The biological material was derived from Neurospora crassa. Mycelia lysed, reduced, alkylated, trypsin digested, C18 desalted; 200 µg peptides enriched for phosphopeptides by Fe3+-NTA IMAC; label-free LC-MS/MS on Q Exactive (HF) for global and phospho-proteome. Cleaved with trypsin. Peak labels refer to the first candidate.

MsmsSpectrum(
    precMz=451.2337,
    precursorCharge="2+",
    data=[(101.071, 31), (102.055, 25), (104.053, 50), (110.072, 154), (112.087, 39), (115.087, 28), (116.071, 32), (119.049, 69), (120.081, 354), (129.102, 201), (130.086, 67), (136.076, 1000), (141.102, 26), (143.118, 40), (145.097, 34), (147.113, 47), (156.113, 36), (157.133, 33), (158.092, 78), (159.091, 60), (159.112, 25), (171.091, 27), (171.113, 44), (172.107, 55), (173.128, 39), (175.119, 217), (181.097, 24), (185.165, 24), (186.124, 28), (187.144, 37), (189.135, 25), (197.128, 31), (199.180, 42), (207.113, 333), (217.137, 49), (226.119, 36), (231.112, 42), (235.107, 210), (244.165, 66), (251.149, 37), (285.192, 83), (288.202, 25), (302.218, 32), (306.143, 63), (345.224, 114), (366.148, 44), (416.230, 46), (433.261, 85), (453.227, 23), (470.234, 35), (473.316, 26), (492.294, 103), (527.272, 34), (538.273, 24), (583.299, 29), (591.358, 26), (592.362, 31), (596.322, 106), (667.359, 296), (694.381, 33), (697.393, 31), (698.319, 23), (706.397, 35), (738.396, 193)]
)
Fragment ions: 136.076 immonium Y, 207.113 a2, 667.359 y5, 235.107 b2, 738.396 y6, 596.322 y4, 433.261 y3, 285.192 y2-NH3, 306.143 b3, 172.107 y1-NH3, 104.053 immonium M, 416.230 y3-NH3, 366.148 int(AYM), 302.218 y2, 189.135 y1
Interpretation: YAAYMLR[Methyl] (more likely than not)
Observed mass: 900.453 Da